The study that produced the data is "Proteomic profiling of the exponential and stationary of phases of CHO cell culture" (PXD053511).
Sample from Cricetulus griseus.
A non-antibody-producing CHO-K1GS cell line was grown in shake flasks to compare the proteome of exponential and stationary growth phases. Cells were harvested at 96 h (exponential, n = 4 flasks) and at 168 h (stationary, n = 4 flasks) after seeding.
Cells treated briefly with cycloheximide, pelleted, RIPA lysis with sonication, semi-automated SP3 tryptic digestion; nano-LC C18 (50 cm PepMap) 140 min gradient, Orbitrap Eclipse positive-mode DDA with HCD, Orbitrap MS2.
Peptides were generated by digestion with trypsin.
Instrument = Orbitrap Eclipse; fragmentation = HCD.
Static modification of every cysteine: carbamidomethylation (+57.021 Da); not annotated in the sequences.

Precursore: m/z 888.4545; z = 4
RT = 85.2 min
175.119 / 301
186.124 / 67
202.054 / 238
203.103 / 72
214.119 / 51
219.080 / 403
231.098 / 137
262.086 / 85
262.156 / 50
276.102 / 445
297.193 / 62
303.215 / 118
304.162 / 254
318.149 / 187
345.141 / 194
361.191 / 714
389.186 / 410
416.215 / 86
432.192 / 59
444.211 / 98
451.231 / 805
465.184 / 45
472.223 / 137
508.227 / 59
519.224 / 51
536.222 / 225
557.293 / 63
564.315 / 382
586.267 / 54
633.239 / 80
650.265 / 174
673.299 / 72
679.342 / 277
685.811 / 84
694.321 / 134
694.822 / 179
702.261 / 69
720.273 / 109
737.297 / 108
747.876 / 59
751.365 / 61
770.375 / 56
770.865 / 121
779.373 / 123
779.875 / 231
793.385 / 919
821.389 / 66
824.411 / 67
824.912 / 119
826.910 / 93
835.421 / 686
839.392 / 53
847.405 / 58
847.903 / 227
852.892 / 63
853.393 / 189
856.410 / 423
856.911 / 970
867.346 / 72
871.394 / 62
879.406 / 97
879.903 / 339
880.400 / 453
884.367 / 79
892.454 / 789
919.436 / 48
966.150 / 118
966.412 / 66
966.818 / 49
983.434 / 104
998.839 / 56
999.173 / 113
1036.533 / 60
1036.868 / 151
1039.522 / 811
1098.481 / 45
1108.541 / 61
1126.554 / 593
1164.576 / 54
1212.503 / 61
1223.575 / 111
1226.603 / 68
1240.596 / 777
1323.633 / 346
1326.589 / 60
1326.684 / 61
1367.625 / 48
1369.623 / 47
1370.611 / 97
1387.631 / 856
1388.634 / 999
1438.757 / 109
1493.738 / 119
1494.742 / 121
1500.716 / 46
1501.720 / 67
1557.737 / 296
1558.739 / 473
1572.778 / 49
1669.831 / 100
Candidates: {"TENVLVDEPLIHASSYIPPMDNANSNLVVDKR": 0.90}
Modifications: none
Theoretical neutral mass: 3549.7773 Da
Precursor mass error: +3.2 ppm
Explained intensity: 12%
Cleavages seen: 9 of 31
Protein: Kinectin 1 (Ktn1, A0A8C2MDD5)
Position in protein: 218-249
Protein's organism: Cricetulus griseus
Peak annotations:
175.119 → y1
303.215 → y2
1572.778 → y14
1669.831 → y15
835.421 → y15++
1164.576 → y21++
998.839 → y27+++
1036.533 → y28+++
231.098 → b2
345.141 → b3
444.211 → b4
557.293 → b5
1326.684 → y12-H2O
826.910 → y15-NH3++
203.103 → a2
416.215 → a4
999.173 → y27+++ isotope
1036.868 → y28+++ isotope